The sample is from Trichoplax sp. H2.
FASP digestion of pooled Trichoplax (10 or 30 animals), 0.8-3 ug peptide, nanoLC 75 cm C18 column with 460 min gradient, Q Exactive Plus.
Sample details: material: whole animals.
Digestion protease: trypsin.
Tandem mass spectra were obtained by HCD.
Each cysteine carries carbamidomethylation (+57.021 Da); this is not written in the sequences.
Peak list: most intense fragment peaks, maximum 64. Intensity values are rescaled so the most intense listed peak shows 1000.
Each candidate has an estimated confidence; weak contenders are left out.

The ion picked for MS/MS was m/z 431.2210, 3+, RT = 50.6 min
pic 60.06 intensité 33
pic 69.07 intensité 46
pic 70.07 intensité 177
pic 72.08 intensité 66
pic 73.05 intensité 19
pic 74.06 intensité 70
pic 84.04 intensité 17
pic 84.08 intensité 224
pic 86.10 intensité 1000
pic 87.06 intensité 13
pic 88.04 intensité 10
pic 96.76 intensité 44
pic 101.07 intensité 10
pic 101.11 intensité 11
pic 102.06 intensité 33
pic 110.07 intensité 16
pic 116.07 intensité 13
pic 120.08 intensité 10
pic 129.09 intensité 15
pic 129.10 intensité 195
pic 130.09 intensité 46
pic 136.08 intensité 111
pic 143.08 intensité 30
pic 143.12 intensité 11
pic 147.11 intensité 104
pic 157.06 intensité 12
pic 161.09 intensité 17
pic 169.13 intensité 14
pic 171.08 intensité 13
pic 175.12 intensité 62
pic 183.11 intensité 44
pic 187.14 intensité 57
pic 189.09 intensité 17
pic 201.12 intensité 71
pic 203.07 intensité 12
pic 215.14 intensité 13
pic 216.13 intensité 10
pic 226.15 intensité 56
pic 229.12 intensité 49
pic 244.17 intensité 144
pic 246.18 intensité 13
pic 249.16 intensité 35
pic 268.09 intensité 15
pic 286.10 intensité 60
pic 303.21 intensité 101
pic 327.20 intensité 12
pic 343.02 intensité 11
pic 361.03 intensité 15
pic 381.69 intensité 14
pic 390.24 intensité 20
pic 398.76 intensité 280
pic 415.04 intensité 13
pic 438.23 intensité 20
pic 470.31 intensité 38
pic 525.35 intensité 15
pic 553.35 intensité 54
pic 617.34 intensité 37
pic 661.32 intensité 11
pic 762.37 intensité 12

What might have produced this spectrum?
IDSTLTDQDKR
Confidence in the match: near certain

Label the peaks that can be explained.
175.12 -> y1; 303.21 -> y2; 661.32 -> y5; 762.37 -> y6; 381.69 -> y6^2; 438.23 -> y7^2; 229.12 -> b2; 201.12 -> a2; 74.06 -> immonium T; 84.04 -> immonium Q-NH3; 84.08 -> immonium K-NH3; 86.10 -> immonium L/I; 88.04 -> immonium D; 101.07 -> immonium Q; 101.11 -> immonium K